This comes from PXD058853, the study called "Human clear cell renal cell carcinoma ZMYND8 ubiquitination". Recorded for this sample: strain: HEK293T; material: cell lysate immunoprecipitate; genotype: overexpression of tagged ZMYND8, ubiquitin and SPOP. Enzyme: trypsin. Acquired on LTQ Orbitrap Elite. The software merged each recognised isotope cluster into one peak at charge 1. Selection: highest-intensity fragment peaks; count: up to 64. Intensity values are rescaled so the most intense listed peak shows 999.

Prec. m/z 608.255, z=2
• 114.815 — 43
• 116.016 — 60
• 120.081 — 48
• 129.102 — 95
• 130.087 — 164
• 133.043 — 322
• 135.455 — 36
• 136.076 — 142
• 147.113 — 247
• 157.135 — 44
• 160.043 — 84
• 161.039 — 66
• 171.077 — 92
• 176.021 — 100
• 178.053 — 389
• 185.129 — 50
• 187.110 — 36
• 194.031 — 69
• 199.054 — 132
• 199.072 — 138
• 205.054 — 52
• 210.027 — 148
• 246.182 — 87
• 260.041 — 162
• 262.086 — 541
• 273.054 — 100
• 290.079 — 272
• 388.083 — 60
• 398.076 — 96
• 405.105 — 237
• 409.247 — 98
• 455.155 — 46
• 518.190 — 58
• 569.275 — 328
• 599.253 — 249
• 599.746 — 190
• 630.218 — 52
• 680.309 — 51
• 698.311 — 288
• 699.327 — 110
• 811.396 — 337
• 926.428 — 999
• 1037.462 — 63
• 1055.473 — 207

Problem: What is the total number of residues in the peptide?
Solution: It has 9 residues.

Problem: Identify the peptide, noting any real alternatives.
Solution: C[+57.0215]EDLEC[+57.0215]YVK
P(correct): 0.99

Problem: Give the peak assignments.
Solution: y1-H2O = 129.102, y1-NH3 = 130.087, a1 = 133.043, immonium Y = 136.076, y1 = 147.113, y2 = 246.182, a2 = 262.086, b2 = 290.079, b3 = 405.105, y3 = 409.247, b4 = 518.190, y4 = 569.275, parent-H2O^2+ = 599.253, parent-NH3^2+ = 599.746, y5-H2O = 680.309, y5 = 698.311, y6 = 811.396, y7 = 926.428, y8-H2O = 1037.462, y8 = 1055.473

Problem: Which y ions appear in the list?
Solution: y1, y2, y3, y4, y5, y6, y7 and y8.

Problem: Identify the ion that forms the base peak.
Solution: m/z 926.428 is labelled y7, which refers to the last 7 residues (DLECYVK), charge 1+.

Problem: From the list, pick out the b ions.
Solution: b2, b3 and b4.

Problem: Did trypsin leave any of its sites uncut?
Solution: None present.